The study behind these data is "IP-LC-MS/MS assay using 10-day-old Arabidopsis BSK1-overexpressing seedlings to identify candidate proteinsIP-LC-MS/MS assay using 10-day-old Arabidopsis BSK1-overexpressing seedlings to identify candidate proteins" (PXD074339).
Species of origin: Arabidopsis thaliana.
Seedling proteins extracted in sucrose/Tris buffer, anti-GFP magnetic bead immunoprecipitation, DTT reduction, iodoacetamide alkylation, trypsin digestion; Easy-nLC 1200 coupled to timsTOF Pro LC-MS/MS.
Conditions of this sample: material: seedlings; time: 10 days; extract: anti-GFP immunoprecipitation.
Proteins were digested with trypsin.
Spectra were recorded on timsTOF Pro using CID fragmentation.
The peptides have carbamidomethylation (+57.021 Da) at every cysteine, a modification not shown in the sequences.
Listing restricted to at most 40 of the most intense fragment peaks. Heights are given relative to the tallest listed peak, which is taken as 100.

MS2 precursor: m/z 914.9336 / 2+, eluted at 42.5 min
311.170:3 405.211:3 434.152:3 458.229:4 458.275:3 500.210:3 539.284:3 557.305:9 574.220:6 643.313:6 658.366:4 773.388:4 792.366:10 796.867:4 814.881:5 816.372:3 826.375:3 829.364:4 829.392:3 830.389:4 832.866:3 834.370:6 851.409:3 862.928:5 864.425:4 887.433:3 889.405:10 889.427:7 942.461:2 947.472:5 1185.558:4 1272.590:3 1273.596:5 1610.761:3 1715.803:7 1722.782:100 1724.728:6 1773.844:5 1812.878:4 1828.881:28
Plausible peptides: {"ISQEVSGDALGEEFKGY": "50%", "LSQEVSGDALGEEFKGY": "50%"}
Mass alone cannot separate the I and L versions.
Precursor neutral mass: 1827.853 Da
Marked peaks for the first candidate: 311.170 b3-H2O | 458.229 b4 | 539.284 b5-H2O | 557.305 b5 | 643.313 y5 | 814.881 y15 2+ | 816.372 b8 | 829.364 y7 | 887.433 b9 | 942.461 y8 | 1185.558 y11 | 1272.590 y12 | 1610.761 y15-H2O | 1715.803 y16 | 1828.881 parent